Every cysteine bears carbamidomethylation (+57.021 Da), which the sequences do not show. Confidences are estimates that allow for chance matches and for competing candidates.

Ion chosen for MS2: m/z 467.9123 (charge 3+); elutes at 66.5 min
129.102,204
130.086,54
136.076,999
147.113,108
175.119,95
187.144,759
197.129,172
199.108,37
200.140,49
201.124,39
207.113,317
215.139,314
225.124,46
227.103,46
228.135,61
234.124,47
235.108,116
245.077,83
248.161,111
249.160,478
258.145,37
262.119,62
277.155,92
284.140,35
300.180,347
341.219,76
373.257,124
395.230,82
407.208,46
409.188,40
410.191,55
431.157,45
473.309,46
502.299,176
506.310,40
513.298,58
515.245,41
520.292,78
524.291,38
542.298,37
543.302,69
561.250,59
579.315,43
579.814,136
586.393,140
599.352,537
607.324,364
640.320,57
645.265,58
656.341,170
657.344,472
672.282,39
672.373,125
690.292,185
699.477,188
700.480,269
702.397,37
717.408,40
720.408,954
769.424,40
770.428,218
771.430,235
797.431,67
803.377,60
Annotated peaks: 175.119: y1, 373.257: y3, 502.299: y4, 599.352: y5, 300.180: y5^2, 561.250: b4, 690.292: b5, 803.377: b6, 515.245: b8^2, 672.282: b5-18
Putative peptide: KMWDELPEVVR
Certainty: 99%
Molecular formula: C63H100N16O18S | Theoretical neutral mass: 1400.7122 Da | Error: +2.0 ppm | Matched intensity: 16% | Cleavages seen: 6 of 10 | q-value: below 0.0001 | Observed mass: 1400.715 Da

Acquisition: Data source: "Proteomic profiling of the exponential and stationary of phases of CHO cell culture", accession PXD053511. Taxon: Cricetulus griseus. Conditions of this sample: strain: CHO-K1GS (non-antibody producing); material: cell pellet; medium: CD FortiCHO with 4 mM L-glutamine; treatment: cycloheximide before harvest; dose: 100 µg/ml for 5 min; time: 96 h (exponential phase). The enzyme used for digestion was trypsin. How were the spectra acquired? On Orbitrap Eclipse, using HCD.